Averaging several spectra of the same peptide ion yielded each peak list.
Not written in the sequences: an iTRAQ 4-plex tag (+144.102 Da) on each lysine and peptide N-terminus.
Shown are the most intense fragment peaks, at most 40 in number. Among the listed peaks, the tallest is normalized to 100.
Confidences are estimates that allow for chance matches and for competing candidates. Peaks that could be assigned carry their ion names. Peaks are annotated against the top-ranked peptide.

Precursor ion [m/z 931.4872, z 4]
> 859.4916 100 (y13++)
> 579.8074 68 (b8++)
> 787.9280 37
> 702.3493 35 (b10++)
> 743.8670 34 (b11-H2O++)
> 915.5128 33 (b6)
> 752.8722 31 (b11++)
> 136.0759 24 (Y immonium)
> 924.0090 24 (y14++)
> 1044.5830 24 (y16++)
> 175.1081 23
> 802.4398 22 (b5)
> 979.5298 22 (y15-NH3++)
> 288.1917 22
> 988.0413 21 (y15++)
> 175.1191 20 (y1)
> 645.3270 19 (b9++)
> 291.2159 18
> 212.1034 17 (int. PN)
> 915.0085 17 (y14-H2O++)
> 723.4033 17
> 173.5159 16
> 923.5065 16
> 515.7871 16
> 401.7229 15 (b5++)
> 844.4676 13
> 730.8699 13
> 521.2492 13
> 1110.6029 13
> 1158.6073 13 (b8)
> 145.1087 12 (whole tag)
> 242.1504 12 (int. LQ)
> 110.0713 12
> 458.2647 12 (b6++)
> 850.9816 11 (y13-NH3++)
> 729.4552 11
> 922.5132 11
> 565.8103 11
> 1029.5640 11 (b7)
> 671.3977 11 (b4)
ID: RQELMLNEMNTMLQEPNISNNLKEYLLR (prob. 99%)
Chemical formula: C154[13C]6H268N44[15N]2O49S3
Theoretical neutral mass: 3721.9197 Da
Explained intensity: 70%
Bonds covered: 13 of 27
Taxon: Plasmodium falciparum
Order not shown by the fragments: R1-L4, P16-L27

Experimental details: The analysed material came from Plasmodium falciparum. Fragment ions were generated by HCD.